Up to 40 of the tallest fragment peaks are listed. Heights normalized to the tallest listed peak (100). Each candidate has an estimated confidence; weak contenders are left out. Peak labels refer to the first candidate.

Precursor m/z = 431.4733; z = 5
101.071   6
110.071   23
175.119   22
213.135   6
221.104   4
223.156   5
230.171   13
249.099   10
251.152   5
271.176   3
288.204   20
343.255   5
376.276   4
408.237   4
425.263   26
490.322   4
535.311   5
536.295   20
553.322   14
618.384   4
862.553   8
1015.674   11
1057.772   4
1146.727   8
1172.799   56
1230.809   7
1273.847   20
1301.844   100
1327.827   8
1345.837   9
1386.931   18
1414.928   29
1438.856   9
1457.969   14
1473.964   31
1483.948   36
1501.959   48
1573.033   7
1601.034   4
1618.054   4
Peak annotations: 1301.84 = b5, 1172.80 = b4, 1501.96 = b7, 1483.95 = b7-18, 1473.96 = a7, 1414.93 = b6, 425.26 = y3, 110.07 = immonium H, 175.12 = y1, 1273.85 = a5, 288.20 = y2, 536.30 = y4-17, 1386.93 = a6, 553.32 = y4, 230.17 = whole tag, 1573.03 = a8, 213.14 = y3(2+), 101.07 = immonium Q, 535.31 = y4-18, 223.16 = int(HI-28), 251.15 = int(HI), 343.26 = b1, 1057.77 = b3, 1601.03 = b8, 408.24 = y3-17, 271.18 = y2-17
Peptide candidates:
  [TMT6plex]-LK[TMT6plex]K[TMT6plex]DEISVQHIR	almost certain
Mods: a TMT 6/10/11-plex tag on the N-terminus, a TMT 6/10/11-plex tag on K2 and a TMT 6/10/11-plex tag on K3 | Formula: C88[13C]12H172N23[15N]3O25 | Share of listed intensity explained: 83% | Cleavages seen: 10 of 11 | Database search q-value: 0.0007 | Protein's organism: Homo sapiens | Residues the ladder does not order: none

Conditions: The sample comes from Homo sapiens. Sample details: strain: iPSC line with NKX2-1 GFP and SFTPC tdTomato reporters; material: iPSC-derived alveolar epithelial type 2 cells; genotype: doxycycline-inducible KRAS G12D in AAVS1; extract: whole proteome; tmt mix: doxycycline vs vehicle. The peptides come from proteins digested with trypsin. For these measurements the instrument was Q Exactive HF-X. Where isotope peaks gave a fragment's charge, it was converted to its singly charged m/z.